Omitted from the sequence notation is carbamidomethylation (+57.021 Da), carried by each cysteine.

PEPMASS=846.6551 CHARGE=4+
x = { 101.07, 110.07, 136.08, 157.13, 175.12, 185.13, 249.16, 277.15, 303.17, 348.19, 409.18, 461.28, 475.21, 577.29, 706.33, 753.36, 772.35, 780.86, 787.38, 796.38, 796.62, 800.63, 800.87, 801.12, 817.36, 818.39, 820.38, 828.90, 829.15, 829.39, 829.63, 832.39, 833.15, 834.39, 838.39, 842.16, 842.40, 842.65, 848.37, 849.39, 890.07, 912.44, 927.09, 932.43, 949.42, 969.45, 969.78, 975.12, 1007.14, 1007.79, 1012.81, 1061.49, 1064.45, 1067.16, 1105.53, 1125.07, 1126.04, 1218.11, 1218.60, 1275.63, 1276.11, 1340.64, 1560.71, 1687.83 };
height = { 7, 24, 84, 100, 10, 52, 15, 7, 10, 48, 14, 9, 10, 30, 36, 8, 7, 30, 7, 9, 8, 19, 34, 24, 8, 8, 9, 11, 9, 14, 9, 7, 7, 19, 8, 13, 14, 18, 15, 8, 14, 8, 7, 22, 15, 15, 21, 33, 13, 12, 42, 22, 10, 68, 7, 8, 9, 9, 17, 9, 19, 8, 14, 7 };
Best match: ALYLQQRPEDETELHPTLNADDQECKRN (0.90)
Mods: only the fixed ones | Theoretical neutral mass: 3382.5848 Da | Precursor error: +1.9 ppm | Backbone bonds with an ion: 14 of 27 | Protein: Serine-protein kinase ATM (ATM, Q13315) | Neutral mass: 3382.591 Da | Residues the ladder does not order: Q6-E13, P16-N19, C25-N28
Fragment ions: 101.07 (Imm-Q), 110.07 (Imm-H), 136.08 (Imm-Y), 157.13 (a2), 185.13 (b2), 249.16 (internal-LY-CO), 277.15 (internal-LY), 348.19 (b3), 409.18 (y6-NH3 2+), 461.28 (b4), 475.21 (y7 2+), 577.29 (y4), 706.33 (y5), 772.35 (y13-NH3 2+), 780.86 (y13 2+), 787.38 (b13 2+), 800.63 (y26 4+), 800.87 (y26 4+ 13C), 801.12 (y26 4+ 13C2), 817.36 (y6-NH3), 828.90 (y27 4+), 829.15 (y27 4+ 13C), 829.39 (y27 4+ 13C2), 834.39 (y6), 842.16 (p-H2O 4+), 842.40 (p-NH3 4+), 842.65 (p-NH3 4+ 13C), 849.39 (y14 2+), 912.44 (b15 2+), 932.43 (y23 3+), 949.42 (y7), 975.12 (y24 3+), 1012.81 (y25 3+), 1064.45 (y8), 1067.16 (y26 3+), 1125.07 (b19 2+), 1218.11 (b21 2+), 1275.63 (b22 2+), 1560.71 (y13)

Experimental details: Species of origin: Homo sapiens. The sample: strain: Jurkat; extract: K-GG peptide immunoprecipitation; method: SILAC triple labelling (light/medium/heavy), basic reversed-phase fractionation; fraction: basic reversed-phase fraction 4. Precursors were fragmented using HCD.